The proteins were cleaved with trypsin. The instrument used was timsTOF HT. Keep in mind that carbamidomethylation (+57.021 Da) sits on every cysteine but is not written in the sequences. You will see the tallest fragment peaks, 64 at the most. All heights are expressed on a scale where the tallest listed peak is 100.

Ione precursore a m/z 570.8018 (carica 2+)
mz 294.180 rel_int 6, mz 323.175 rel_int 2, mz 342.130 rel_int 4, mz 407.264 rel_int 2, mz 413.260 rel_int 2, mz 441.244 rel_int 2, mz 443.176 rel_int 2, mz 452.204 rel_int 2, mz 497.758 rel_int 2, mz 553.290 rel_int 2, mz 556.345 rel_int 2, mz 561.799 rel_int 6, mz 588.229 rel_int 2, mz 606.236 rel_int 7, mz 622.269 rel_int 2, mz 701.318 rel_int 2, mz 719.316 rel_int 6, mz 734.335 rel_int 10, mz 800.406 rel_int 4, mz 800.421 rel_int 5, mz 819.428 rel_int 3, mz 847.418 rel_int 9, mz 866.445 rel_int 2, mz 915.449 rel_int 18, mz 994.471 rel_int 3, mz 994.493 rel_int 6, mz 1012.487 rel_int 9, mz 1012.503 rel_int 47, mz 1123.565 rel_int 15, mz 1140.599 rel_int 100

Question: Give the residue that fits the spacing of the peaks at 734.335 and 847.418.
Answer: gap=113.083; residue=leucine or isoleucine (L/I); residue mass=113.084

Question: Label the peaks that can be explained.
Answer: 294.180: y(2), 323.175: b(3)-H2O, 342.130: PDE internal, 407.264: y(3), 443.176: PDET internal, 561.799: precursor-H2O(2+), 734.335: b(6), 800.421: y(6), 819.428: a(7), 847.418: b(7), 915.449: y(7), 994.493: b(8), 1012.503: y(8), 1140.599: precursor

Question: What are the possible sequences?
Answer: KPDETYLFK (99%)

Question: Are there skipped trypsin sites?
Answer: None were missed.

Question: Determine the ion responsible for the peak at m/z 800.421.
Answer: The ion at m/z 800.421 is y(6), corresponding to the last 6 residues (ETYLFK), charge 1+.

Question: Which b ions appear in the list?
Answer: b6, b7 and b8.

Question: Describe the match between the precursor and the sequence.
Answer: theoretical_mz=570.8004; error=+2.4 ppm.